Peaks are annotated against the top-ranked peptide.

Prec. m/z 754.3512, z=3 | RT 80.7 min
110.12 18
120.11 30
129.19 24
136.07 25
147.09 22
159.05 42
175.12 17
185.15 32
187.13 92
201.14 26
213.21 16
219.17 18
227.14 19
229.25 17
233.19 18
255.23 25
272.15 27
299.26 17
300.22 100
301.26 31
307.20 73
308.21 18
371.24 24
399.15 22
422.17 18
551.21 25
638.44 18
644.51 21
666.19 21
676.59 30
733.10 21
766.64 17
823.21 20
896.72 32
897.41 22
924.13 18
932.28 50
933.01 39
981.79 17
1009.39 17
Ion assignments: y1 at 147.09, y2 at 307.20, y3 at 422.17, y4 at 551.21, y5 at 666.19, y8 at 1009.39, y12++ at 766.64, y13++ at 823.21, y14++ at 896.72, y15++ at 932.28, y16++ at 981.79, b2 at 187.13, b3 at 300.22, b4 at 399.15, y1-H2O at 129.19, b13-H2O++ at 733.10, a2 at 159.05, a3 at 272.15, a4 at 371.24, immonium H at 110.12, immonium F at 120.11
Call: DALVAFLEQHQETLDEDC[Carbamidomethyl]K (secure)
Modifications: carbamidomethylation on C18; Precursor mass error: -0.0 ppm; Bonds covered: 12 of 18; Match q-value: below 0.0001; Residues the ladder does not order: D1-A2, E8-Q11, E12-L14

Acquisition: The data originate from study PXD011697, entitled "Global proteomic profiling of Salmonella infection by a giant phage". Sample: Salmonella phage SPN3US. Sample conditions: material: cells; medium: M9CA medium with glucose. The protease here was trypsin. Instrument = Orbitrap Fusion Lumos. Fragment masses are of low resolution, good to about 0.5 m/z.